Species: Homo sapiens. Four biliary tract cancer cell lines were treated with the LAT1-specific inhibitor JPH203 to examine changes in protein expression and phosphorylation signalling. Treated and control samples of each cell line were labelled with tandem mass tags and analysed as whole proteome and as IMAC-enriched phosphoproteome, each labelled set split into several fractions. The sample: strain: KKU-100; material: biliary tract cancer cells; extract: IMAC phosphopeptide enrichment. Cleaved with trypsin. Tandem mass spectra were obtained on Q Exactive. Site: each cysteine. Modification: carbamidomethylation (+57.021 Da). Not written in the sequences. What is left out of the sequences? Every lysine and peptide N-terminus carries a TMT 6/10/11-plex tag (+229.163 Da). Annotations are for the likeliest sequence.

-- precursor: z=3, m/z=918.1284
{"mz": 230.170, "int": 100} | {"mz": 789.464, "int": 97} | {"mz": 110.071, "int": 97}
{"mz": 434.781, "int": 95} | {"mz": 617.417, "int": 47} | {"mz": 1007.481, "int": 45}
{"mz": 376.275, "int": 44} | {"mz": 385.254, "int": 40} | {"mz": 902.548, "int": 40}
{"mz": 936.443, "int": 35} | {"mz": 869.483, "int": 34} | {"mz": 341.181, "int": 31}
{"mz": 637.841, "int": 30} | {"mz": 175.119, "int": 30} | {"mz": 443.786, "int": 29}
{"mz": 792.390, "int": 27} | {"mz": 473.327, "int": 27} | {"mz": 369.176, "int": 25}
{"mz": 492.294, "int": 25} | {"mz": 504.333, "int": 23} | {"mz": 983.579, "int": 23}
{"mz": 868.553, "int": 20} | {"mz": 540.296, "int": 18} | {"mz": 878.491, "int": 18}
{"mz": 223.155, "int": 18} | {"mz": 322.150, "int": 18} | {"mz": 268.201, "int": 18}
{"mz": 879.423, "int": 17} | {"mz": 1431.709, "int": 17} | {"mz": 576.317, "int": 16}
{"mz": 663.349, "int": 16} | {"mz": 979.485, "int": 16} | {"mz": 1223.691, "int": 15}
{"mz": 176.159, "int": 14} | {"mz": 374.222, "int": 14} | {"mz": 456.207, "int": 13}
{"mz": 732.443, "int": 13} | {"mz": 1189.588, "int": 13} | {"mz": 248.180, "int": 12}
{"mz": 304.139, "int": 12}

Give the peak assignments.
{"376.275": "y1", "504.333": "y2", "617.417": "y3", "732.443": "y4", "789.464": "y5", "902.548": "y6", "1223.691": "y9", "374.222": "b2", "576.317": "b4", "663.349": "b5", "792.390": "b6", "879.423": "b7", "936.443": "b8", "1007.481": "b9", "1189.588": "b11-H3PO4", "1431.709": "b13-H3PO4", "979.485": "a9", "304.139": "PSH-H2O internal", "322.150": "PSH internal", "110.071": "imm(H)", "230.170": "tag ion"}

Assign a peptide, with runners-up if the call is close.
SGTTSESGALS(ph)LEPSHIGDLQK
Confidence: 98%